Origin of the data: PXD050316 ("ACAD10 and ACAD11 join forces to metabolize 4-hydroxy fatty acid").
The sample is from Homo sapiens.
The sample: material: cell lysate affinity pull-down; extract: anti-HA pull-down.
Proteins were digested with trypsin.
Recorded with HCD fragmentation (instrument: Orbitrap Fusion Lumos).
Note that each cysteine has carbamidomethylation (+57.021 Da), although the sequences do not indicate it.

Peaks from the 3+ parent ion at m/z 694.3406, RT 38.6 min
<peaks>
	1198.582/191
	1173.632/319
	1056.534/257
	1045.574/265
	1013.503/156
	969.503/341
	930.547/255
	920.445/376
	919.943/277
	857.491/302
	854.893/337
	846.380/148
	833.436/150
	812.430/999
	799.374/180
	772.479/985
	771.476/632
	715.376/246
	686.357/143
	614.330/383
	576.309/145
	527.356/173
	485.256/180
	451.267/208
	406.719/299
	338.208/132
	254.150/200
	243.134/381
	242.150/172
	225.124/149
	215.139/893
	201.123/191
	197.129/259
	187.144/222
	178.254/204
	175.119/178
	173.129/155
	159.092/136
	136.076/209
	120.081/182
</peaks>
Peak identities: 120.081 imm. F; 136.076 imm. Y; 175.119 y1; 215.139 a2; 225.124 b2-18; 242.150 LQ internal; 243.134 b2; 338.208 b3-18; 406.719 y6^2; 451.267 y3; 614.330 y4; 715.376 y5; 799.374 y13^2; 812.430 y6; 854.893 y14-17^2; 919.943 y15^2; 920.445 y15^2 M+1; 1013.503 y8; 1198.582 y10
Peptide candidates:
* ELLQFDHGQSNPTYYIR [confident]
Molecular formula: C94H137N25O29; Calculated monoisotopic mass: 2080.0014 Da; Mass error: -0.7 ppm; Explained intensity: 51%; Bonds covered: 9 of 16